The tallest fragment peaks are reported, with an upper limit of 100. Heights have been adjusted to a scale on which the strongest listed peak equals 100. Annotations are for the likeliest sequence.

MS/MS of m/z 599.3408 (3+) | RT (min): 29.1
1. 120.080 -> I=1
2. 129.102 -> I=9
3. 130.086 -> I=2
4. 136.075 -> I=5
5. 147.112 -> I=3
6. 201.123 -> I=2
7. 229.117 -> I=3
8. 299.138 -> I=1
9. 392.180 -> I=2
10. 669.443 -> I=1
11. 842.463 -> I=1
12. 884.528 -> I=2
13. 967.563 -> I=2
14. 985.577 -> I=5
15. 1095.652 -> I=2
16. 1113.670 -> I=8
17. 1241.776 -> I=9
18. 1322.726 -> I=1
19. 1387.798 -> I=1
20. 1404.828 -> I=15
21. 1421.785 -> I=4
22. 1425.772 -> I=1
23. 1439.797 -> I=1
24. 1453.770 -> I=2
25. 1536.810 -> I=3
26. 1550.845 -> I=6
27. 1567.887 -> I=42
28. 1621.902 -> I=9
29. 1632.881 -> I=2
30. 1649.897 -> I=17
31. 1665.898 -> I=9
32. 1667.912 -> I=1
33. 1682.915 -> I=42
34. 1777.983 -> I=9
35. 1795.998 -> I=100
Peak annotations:
y1	147.112
y6	669.443
y8	884.528
y9	985.577
y10	1113.670
y11	1241.776
y12	1404.828
y13	1567.887
y14	1682.915
b2	229.117
b3	392.180
b12	1453.770
b14	1649.897
y1-18	129.102
y1-17	130.086
y9-18	967.563
y10-18	1095.652
y12-17	1387.798
y14-17	1665.898
b14-17	1632.881
a2	201.123
a12	1425.772
a14	1621.902
prec	1795.998
Imm-Y	136.075
Candidate: LDYYKKTTNGRLPVK
Certainty: favoured, 65%
Also possible: IDYYKKTTNGRLPVK [outside chance, 30%]
Measured neutral mass: 1795.001 Da

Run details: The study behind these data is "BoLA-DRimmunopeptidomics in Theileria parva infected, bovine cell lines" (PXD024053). Organism: Bos taurus. Peptides analyzed as is, no protease digest.